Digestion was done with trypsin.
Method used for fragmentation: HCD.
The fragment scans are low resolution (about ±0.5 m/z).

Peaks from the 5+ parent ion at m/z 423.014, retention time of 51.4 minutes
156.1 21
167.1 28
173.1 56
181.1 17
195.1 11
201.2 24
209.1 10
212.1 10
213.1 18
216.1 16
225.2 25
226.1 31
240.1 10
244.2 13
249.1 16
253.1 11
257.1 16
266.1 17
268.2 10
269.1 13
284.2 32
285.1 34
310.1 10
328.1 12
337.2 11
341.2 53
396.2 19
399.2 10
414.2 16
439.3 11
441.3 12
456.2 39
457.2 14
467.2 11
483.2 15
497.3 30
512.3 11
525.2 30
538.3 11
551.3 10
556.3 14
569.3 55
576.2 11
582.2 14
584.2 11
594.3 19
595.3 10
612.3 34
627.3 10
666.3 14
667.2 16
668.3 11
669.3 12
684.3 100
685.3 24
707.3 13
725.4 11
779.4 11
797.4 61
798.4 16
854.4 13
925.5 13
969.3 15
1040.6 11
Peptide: LSQEFHSLEDKLDLDH[Carbamidomethyl]K
Estimated confidence: 0.45
Other contenders: LSQEFHSLEDKLDLD[Carbamidomethyl]HK (prob. 0.25)
Same sequence; the site is what is uncertain.
Peak labels under the best match: 341.2 -> y2 | 456.2 -> y3 | 569.3 -> y4 | 285.1 -> y4^2 | 684.3 -> y5 | 797.4 -> y6 | 399.2 -> y6^2 | 925.5 -> y7 | 1040.6 -> y8 | 201.2 -> b2 | 594.3 -> b10^2 | 551.3 -> y4-H2O | 666.3 -> y5-H2O | 779.4 -> y6-H2O | 725.4 -> b6-NH3 | 173.1 -> a2 | 457.2 -> y3 13C | 798.4 -> y6 13C